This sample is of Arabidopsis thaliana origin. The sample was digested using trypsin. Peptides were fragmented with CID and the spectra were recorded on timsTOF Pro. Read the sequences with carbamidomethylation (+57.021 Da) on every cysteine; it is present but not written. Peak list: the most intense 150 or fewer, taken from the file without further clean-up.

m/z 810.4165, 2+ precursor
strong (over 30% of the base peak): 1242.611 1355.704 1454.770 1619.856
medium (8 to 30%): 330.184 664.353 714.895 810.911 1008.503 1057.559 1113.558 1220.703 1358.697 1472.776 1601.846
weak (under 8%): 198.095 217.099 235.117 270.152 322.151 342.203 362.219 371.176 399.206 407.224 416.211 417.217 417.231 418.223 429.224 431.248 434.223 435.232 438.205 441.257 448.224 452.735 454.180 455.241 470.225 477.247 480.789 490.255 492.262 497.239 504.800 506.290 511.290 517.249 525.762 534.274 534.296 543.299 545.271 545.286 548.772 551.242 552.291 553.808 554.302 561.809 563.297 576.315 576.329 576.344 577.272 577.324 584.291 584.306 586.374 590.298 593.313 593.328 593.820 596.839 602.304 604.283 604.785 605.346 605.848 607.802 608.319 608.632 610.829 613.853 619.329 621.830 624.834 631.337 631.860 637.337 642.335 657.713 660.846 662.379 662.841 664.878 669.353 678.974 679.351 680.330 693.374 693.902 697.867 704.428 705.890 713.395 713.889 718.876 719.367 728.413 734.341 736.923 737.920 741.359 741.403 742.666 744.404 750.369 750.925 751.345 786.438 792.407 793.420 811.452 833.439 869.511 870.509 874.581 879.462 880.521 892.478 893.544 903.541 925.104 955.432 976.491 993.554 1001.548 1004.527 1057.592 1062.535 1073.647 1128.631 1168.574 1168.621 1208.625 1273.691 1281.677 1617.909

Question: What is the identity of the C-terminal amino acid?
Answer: F = phenylalanine.

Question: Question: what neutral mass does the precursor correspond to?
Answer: The expression (m/z − 1.00728) × 2 evaluates to 1618.818 Da.

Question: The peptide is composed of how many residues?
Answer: Residue count: 14.

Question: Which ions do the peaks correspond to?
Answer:
741.403  y6
869.511  y7
1057.559  y9
593.313  y10^2+
693.374  y12^2+
1472.776  y13
435.232  b4
563.297  b5
751.345  b7
879.462  b8
976.491  b9
1113.558  b10
1242.611  b11
1355.704  b12
1454.770  b13
492.262  y8-NH3^2+
1168.574  y10-NH3
584.306  y10-H2O^2+
217.099  b2-H2O
330.184  b3-H2O
417.217  b4-H2O
545.271  b5-H2O
602.304  b6-H2O
734.341  b7-NH3
548.772  b10-NH3^2+
669.353  b12-H2O^2+
718.876  b13-H2O^2+
719.367  b13-NH3^2+
418.223  b4-H2O 13C
593.820  y10^2+ 13C
870.509  y7 13C

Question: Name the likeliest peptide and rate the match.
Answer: FSLSQGMKPHELVF
Assignment confidence: 99%